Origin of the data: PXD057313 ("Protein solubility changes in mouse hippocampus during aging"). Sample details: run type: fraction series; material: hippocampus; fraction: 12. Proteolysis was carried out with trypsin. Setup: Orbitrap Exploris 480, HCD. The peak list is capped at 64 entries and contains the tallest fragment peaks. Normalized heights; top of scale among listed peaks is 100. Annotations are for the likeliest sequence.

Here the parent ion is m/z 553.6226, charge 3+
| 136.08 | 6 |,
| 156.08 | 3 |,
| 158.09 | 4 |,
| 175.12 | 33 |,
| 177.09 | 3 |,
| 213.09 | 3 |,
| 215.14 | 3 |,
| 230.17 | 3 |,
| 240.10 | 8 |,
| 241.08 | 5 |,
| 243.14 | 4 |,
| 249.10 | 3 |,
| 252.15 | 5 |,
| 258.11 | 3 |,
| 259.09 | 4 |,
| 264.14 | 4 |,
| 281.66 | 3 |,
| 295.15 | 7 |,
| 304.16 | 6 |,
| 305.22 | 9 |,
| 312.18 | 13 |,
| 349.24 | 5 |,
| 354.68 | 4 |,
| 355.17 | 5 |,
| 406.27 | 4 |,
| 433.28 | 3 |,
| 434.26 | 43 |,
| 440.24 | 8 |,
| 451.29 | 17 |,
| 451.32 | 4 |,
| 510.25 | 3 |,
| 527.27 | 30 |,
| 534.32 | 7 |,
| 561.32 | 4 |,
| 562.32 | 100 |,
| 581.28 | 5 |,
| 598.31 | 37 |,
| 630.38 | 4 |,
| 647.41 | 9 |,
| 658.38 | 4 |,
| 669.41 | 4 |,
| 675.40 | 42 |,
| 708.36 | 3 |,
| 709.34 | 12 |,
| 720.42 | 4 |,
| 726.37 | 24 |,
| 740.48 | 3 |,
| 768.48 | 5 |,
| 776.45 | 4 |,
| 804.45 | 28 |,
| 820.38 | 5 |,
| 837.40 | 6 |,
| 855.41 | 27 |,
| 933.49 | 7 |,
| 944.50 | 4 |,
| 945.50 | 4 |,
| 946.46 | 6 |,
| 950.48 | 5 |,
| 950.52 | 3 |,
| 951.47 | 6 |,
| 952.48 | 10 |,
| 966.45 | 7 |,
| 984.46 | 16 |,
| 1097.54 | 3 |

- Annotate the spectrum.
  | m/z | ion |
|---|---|
| 175.12 | y1 +R |
| 312.18 | y2 +H |
| 440.24 | y3 +Q |
| 527.27 | y4 +S |
| 264.14 | y4^2 |
| 598.31 | y5 +A |
| 726.37 | y6 +Q |
| 855.41 | y7 +E |
| 984.46 | y8 +E |
| 1097.54 | y9 +L |
| 434.26 | b1 +[+304.2071]-E |
| 562.32 | b2 +Q |
| 675.40 | b3 +L |
| 804.45 | b4 +E |
| 933.49 | b5 +E |
| 158.09 | y1-NH3 |
| 295.15 | y2-NH3 |
| 510.25 | y4-NH3 |
| 581.28 | y5-NH3 |
| 708.36 | y6-H2O |
| 709.34 | y6-NH3 |
| 354.68 | y6-H2O^2 |
| 355.17 | y6-NH3^2 |
| 837.40 | y7-H2O |
| 966.45 | y8-H2O |
| 658.38 | b3-NH3 |
| 406.27 | a1 |
| 534.32 | a2 |
| 647.41 | a3 |
| 776.45 | a4 |
| 215.14 | int(LE-CO) |
| 240.10 | int(EQ-H2O) |
| 241.08 | int(EE-H2O) |
| 243.14 | int(LE) |
| 258.11 | int(EQ) |
| 259.09 | int(EE) |
| 305.22 | intact tag |

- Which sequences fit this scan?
  [+304.2071]-EQLEEQASQHR
How sure: firm
Other candidates: none in contention

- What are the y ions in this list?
  y1, y2, y3, y4, y5, y6, y7, y8 and y9.

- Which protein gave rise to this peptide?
  CAP-Gly domain-containing linker protein 2 (Clip2, Q9Z0H8), residues 706 to 716 (not unique: other genes encoding it, 1).